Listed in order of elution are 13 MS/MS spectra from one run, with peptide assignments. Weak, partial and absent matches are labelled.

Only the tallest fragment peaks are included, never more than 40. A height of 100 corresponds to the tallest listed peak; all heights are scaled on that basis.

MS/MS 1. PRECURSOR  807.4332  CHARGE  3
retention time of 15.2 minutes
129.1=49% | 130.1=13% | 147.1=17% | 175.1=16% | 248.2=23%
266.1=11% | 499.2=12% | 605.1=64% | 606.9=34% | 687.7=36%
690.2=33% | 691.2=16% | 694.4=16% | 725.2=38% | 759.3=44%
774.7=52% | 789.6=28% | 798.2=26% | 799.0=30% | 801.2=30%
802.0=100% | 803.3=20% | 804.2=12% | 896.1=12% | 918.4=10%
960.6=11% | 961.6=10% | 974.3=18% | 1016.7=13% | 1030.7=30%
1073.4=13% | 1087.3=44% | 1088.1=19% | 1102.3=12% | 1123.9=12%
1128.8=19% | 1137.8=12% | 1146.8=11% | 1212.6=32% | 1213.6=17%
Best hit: SRHEHKGQHDPDRPIGVLLTK (90%)
Modifications: none
Share of listed intensity explained: 46%
Cleavages seen: 8 of 20
From protein: Tight junction protein 2 (Tjp2, Q9Z0U1)
Observed mass: 2419.278 Da
Residues the ladder does not order: S1-Q8, H9-D10, P11-D12, R13-I15, G16-V17
Fragment assignments: 129.1: y1-H2O, 147.1: y1, 248.2: y2, 499.2: y9²⁺, 605.1: y11²⁺, 606.9: b10²⁺, 687.7: b18³⁺, 725.2: b19³⁺, 896.1: b15²⁺, 960.6: b8, 974.3: b17²⁺, 1030.7: b18²⁺, 1087.3: b19²⁺, 1128.8: b20-H2O²⁺, 1137.8: b20²⁺, 1212.6: b10, 1213.6: b10 13C

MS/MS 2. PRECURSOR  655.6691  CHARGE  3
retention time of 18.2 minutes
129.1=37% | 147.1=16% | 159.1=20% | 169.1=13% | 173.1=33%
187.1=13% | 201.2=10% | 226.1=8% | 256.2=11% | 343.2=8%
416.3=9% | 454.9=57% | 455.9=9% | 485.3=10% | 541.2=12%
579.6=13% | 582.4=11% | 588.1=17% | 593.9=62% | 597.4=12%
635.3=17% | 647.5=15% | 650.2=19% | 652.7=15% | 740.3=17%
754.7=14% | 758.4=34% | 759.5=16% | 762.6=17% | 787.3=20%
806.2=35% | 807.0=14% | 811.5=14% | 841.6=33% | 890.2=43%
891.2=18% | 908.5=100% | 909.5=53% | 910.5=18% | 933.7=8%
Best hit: VSPASSVDSNIPSSQAYKK (90%)
Modifications: none
Share of listed intensity explained: 59%
Cleavages seen: 8 of 18
From protein: AF4/FMR2 family member 4 (Aff4, Q9ESC8)
Observed mass: 1963.985 Da
Residues the ladder does not order: S6-I11, S13-K18
Fragment assignments: 129.1: y1-H2O, 147.1: y1, 159.1: a2, 169.1: b2-H2O, 187.1: b2, 256.2: a3, 454.9: y8²⁺, 593.9: y17³⁺, 762.6: y14²⁺, 806.2: y15²⁺, 811.5: y7, 841.6: y16²⁺, 890.2: y17²⁺, 908.5: y8, 909.5: y8 13C, 933.7: y18²⁺

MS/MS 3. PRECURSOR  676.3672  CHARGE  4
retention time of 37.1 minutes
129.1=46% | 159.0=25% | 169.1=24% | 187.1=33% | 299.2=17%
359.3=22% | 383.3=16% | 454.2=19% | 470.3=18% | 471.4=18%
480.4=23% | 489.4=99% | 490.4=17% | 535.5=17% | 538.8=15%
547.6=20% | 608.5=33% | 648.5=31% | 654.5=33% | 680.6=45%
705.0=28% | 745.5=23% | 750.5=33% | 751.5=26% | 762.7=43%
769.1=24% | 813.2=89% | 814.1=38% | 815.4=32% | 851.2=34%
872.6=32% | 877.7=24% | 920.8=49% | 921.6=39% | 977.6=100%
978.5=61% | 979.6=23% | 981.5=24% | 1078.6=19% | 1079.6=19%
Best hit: IKGSSSTPNSPVTSPALTPGQINAHLK (90%)
Modifications: none
Share of listed intensity explained: 41%
Cleavages seen: 5 of 26
From protein: Inactive tyrosine-protein kinase PEAK1 (Peak1, Q69Z38)
Observed mass: 2701.440 Da
Residues the ladder does not order: I1-G3, S4-S10, P11-S14, P15-L17, P19-K27
Fragment assignments: 129.1: y1-H2O, 299.2: b3, 454.2: y13³⁺, 480.4: b10²⁺, 489.4: y9²⁺, 680.6: y13²⁺, 813.2: b17²⁺, 872.6: y17²⁺ or b9, 977.6: y9, 978.5: y9 13C, 1078.6: y10

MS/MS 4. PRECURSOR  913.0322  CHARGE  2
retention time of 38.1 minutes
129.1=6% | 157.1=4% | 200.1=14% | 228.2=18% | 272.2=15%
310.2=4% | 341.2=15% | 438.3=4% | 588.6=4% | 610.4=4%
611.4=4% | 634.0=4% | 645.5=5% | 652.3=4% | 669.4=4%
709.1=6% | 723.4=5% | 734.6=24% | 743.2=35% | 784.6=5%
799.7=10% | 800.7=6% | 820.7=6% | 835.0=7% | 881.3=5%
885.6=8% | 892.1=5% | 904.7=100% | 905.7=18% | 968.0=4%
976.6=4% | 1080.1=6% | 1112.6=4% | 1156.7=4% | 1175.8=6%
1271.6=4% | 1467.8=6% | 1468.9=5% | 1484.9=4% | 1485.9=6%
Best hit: NLLPVLAQHVAGPSRPR (90%)
Modifications: none
Share of listed intensity explained: 41%
Cleavages seen: 7 of 16
From protein: Myb-binding protein 1A (Mybbp1a, Q7TPV4)
Observed mass: 1824.050 Da
Residues the ladder does not order: N1-L2, V5-L6, A7-Q8, H9-A11, G12-R15, P16-R17
Fragment assignments: 157.1: y1-H2O, 200.1: a2, 228.2: b2, 272.2: y2, 341.2: b3, 438.3: b4, 588.6: y11²⁺, 652.3: y6-NH3, 669.4: y6, 723.4: y7-NH3, 743.2: y14²⁺, 799.7: y15²⁺, 976.6: y9, 1156.7: b11, 1175.8: y11, 1271.6: y12-NH3, 1467.8: y14-NH3, 1468.9: y14-NH3 13C, 1484.9: y14

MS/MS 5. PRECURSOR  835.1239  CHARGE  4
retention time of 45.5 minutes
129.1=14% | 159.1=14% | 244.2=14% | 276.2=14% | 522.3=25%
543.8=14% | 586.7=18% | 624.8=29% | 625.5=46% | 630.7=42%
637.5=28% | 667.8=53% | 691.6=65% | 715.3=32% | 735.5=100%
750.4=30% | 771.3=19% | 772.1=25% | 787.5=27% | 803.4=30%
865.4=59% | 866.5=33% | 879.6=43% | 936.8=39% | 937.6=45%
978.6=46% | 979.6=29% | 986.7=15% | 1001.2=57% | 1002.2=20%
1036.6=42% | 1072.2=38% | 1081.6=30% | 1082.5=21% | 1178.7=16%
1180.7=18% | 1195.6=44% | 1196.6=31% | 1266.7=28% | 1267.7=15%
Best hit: HQDGHKLHGADTEDSEDQAANCLDLDFVTR (99%)
Modifications: none
Share of listed intensity explained: 66%
Cleavages seen: 14 of 29
From protein: Myb-binding protein 1A (Mybbp1a, Q7TPV4)
Observed mass: 3336.466 Da
Residues the ladder does not order: H1-D3, G4-D14, N21-C22, F27-V28, T29-R30
Fragment assignments: 276.2: y2, 522.3: y4, 543.8: b15³⁺, 586.7: b16³⁺, 637.5: y5, 667.8: b18³⁺, 691.6: b19³⁺, 715.3: b20³⁺, 750.4: y6, 771.3: b14²⁺, 787.5: b22³⁺, 865.4: y7, 866.5: y7 13C, 879.6: b16²⁺, 936.8: b17²⁺, 978.6: y8, 979.6: y8 13C, 986.7: y27³⁺, 1001.2: b18²⁺, 1036.6: b19²⁺, 1072.2: b20²⁺, 1081.6: y9 or b10, 1180.7: b22²⁺, 1195.6: y10, 1266.7: y11, 1267.7: y11 13C

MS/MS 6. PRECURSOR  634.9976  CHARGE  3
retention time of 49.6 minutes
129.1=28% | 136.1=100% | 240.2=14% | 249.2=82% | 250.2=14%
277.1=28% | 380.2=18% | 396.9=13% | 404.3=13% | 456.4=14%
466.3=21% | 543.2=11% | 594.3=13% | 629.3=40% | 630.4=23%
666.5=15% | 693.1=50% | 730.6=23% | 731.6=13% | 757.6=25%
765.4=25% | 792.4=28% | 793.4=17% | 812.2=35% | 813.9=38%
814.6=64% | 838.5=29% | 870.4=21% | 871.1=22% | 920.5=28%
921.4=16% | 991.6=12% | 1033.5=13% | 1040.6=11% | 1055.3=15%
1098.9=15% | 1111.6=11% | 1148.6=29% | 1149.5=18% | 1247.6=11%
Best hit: YIIEHVDLGAYYYRK (99%)
Modifications: none
Share of listed intensity explained: 63%
Cleavages seen: 11 of 14
From protein: Signal-induced proliferation-associated 1-like protein 2 (Sipa1l2, Q80TE4)
Observed mass: 1901.971 Da
Residues the ladder does not order: Y1-I2, Y13-K15
Fragment assignments: 129.1: y1-H2O, 136.1: imm(Y), 249.2: a2, 277.1: b2, 396.9: y5²⁺, 466.3: y3, 543.2: y13³⁺, 629.3: y4, 693.1: y11²⁺, 757.6: y12²⁺, 792.4: y5, 793.4: y5 13C, 813.9: y13²⁺, 870.4: b7 or y14²⁺, 920.5: y7, 921.4: y7 13C, 1033.5: y8, 1040.6: b9, 1111.6: b10, 1148.6: y9, 1149.5: y9 13C, 1247.6: y10

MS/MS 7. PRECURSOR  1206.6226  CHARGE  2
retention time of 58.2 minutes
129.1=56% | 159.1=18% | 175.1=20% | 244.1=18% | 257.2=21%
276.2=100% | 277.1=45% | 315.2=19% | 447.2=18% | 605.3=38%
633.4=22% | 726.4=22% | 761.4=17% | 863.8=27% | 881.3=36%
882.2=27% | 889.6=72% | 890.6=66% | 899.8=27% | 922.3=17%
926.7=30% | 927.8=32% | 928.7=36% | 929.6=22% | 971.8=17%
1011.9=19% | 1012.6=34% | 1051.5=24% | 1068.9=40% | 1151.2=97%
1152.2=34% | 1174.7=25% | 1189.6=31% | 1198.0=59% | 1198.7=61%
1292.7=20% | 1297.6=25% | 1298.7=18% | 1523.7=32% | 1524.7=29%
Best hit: YLIGWKKPEGTINSVGFMDTR (99%)
Modifications: none
Share of listed intensity explained: 40%
Cleavages seen: 8 of 20
From protein: Signal-induced proliferation-associated 1-like protein 1 (Sipa1l1, Q8C0T5)
Observed mass: 2411.231 Da
Residues the ladder does not order: Y1-G4, P8-E9, G10-V15, G16-D19
Fragment assignments: 159.1: imm(W), 175.1: y1, 276.2: y2, 447.2: b4, 605.3: a5, 633.4: b5, 726.4: y6, 761.4: b6, 889.6: b7, 1011.9: y18²⁺ or b18²⁺, 1068.9: y19²⁺ or b19²⁺, 1198.0: parent-H2O²⁺, 1297.6: y12, 1298.7: y12 13C, 1523.7: y14, 1524.7: y14 13C

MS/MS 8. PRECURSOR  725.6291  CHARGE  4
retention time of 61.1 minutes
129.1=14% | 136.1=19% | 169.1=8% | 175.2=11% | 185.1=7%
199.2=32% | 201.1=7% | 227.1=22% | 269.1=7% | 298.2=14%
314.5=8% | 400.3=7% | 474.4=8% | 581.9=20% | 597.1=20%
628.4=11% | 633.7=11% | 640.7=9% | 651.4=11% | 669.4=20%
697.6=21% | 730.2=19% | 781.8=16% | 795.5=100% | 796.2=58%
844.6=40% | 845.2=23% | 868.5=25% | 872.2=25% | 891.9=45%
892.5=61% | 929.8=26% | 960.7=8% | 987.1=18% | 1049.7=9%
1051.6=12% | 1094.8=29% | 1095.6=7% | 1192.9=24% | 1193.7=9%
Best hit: LLAAFPVSKDDAPERLYVDSTHELGR (90%)
Modifications: none
Share of listed intensity explained: 58%
Cleavages seen: 8 of 25
From protein: Pleckstrin homology domain containing, family G (with RhoGef domain) member 1 (Plekhg1, A0A5F8MPP0)
Observed mass: 2898.487 Da
Residues the ladder does not order: P6-K9, A12-H22, E23-G25
Fragment assignments: 136.1: imm(Y), 175.2: y1, 185.1: b4²⁺, 199.2: a2, 227.1: b2, 298.2: b3, 474.4: y4, 581.9: y15³⁺, 730.2: y19³⁺ or b20³⁺, 795.5: y21³⁺, 844.6: y22³⁺, 868.5: y23³⁺, 872.2: y15²⁺, 891.9: y24³⁺, 929.8: y16²⁺ or y25³⁺, 987.1: y17²⁺, 1094.8: y19²⁺ or b20²⁺, 1192.9: y21²⁺

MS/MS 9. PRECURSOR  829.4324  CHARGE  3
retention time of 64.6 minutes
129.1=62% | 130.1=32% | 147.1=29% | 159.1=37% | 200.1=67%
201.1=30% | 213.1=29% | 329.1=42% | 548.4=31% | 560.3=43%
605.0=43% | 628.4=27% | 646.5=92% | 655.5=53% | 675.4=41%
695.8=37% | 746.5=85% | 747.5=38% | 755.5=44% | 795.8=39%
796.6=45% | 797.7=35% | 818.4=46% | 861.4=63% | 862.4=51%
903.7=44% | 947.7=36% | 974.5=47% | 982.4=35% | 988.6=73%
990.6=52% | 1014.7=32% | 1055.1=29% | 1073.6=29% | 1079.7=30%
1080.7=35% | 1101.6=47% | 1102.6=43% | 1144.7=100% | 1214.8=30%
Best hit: AQEMEKDQLAQLLDEKDLLQK (90%)
Modifications: none
Share of listed intensity explained: 23%
Cleavages seen: 7 of 20
From protein: Centromere-associated protein E (Cenpe, Q6RT24)
Observed mass: 2485.275 Da
Residues the ladder does not order: A1-Q2, M4-L9, A10-Q11, D14-Q20
Fragment assignments: 129.1: y1-H2O, 147.1: y1, 200.1: b2, 329.1: b3, 988.6: y8, 1073.6: b9, 1079.7: y18²⁺, 1101.6: y9, 1214.8: y10

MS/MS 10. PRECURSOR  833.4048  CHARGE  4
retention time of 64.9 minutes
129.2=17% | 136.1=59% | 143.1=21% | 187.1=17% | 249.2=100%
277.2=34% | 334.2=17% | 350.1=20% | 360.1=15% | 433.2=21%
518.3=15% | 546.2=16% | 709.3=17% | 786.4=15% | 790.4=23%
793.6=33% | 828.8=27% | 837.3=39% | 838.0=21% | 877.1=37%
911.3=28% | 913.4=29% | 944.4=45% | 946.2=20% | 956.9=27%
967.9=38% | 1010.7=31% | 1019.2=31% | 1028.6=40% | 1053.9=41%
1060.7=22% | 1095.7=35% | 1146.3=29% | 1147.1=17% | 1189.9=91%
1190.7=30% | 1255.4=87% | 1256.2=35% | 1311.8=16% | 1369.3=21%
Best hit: IYGEMDIMSTATQHPAVVGDSVSETQHVLSK (90%)
Modifications: none
Share of listed intensity explained: 57%
Cleavages seen: 11 of 30
From protein: Signal-induced proliferation-associated 1-like protein 2 (Sipa1l2, Q80TE4)
Observed mass: 3329.590 Da
Residues the ladder does not order: I1-Y2, E4-M5, A11-H14, A16-V22, S23-K31
Fragment assignments: 129.2: y1-H2O, 136.1: imm(Y), 249.2: a2, 277.2: b2, 334.2: b3, 709.3: b6, 828.8: y16²⁺, 837.3: y24³⁺, 877.1: y17²⁺, 913.4: y26³⁺, 1019.2: y29³⁺, 1028.6: y9, 1095.7: y21²⁺, 1146.3: y22²⁺, 1189.9: y23²⁺, 1255.4: y24²⁺, 1311.8: y25²⁺, 1369.3: y26²⁺

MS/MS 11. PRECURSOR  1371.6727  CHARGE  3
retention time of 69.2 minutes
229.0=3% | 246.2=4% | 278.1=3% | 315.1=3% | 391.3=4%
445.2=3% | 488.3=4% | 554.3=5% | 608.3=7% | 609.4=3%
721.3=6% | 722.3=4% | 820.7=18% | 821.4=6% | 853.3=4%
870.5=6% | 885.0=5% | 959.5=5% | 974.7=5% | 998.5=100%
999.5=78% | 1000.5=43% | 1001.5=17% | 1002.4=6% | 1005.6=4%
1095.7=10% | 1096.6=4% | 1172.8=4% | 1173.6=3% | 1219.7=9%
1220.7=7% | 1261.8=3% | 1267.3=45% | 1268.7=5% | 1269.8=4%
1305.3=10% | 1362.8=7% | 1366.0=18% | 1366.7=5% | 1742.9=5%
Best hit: LSNPPVENSSYKNDDDEDVIILEENSTPKPAVDLEVK (60%) or none of these (40%)
Observed mass: 4111.996 Da
Fragment assignments: 246.2: y2, 315.1: b3, 488.3: y4, 608.3: b6, 609.4: b6 13C, 853.3: y8-NH3, 870.5: y8, 885.0: y16²⁺, 998.5: y9, 999.5: y9 13C, 1095.7: y10, 1096.6: y10 13C, 1267.3: y34³⁺, 1305.3: y35³⁺, 1366.0: parent-H2O³⁺

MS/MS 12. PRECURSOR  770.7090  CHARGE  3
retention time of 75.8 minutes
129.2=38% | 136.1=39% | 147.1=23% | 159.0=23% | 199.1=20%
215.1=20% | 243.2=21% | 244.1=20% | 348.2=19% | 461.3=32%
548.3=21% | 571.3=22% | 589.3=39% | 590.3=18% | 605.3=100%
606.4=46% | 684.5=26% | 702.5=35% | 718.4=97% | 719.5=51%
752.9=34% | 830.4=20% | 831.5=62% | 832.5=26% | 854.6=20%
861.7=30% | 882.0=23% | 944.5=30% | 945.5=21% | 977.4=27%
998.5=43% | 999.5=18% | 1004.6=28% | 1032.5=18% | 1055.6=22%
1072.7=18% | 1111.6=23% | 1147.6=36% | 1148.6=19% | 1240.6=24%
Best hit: AATSEEPSGFSVDSNLLGSLNSK (99%)
Modifications: none
Share of listed intensity explained: 63%
Cleavages seen: 13 of 22
From protein: Rho guanine nucleotide exchange factor 17 (Arhgef17, Q80U35)
Observed mass: 2309.105 Da
Residues the ladder does not order: A1-E6, P7-G9, S11-V12, N21-S22
Fragment assignments: 129.2: y1-H2O, 147.1: y1, 348.2: y3, 461.3: y4, 548.3: y5, 571.3: b6-H2O, 589.3: b6, 590.3: b6 13C, 605.3: y6, 606.4: y6 13C, 718.4: y7, 719.5: y7 13C, 830.4: b9, 831.5: y8, 832.5: y8 13C, 861.7: y17²⁺, 882.0: b18²⁺, 945.5: y9, 977.4: b10, 1032.5: y10, 1147.6: y11, 1148.6: y11 13C

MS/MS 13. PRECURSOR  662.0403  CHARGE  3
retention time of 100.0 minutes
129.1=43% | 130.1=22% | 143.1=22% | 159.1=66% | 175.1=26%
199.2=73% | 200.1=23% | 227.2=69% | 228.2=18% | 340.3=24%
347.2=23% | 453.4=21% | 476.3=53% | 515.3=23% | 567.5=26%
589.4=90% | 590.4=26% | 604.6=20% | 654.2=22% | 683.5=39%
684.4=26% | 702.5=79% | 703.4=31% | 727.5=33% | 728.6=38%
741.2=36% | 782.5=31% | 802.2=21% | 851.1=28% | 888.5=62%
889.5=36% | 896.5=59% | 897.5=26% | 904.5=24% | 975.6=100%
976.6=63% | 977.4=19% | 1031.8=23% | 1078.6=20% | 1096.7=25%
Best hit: KWSLPAVNISWLLETAR (99%)
Modifications: none
Share of listed intensity explained: 58%
Cleavages seen: 11 of 16
From protein: DNA topoisomerase 2-binding protein 1 (Topbp1, Q6ZQF0)
Observed mass: 1983.099 Da
Residues the ladder does not order: K1-L4, P5-A6, T15-A16
Fragment assignments: 159.1: imm(W), 175.1: y1, 347.2: y3, 476.3: y4, 515.3: b4, 589.4: y5, 590.4: y5 13C, 683.5: b6, 702.5: y6, 703.4: y6 13C, 782.5: b7, 888.5: y7, 889.5: y7 13C, 896.5: b8, 897.5: b8 13C, 975.6: y8, 976.6: y8 13C, 1078.6: b10-H2O, 1096.7: b10

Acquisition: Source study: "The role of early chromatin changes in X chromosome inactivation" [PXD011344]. Sample origin: Mus musculus. Experimental condition: strain: TX1072 female embryonic stem cell line or derived clone; material: embryonic stem cell nuclear extract; extract: anti-FLAG immunoprecipitation, on-bead digest. Enzymatic digestion was performed using trypsin. Spectra from Orbitrap Fusion, fragmentation method HCD. The fragment scans are low resolution (about ±0.5 m/z).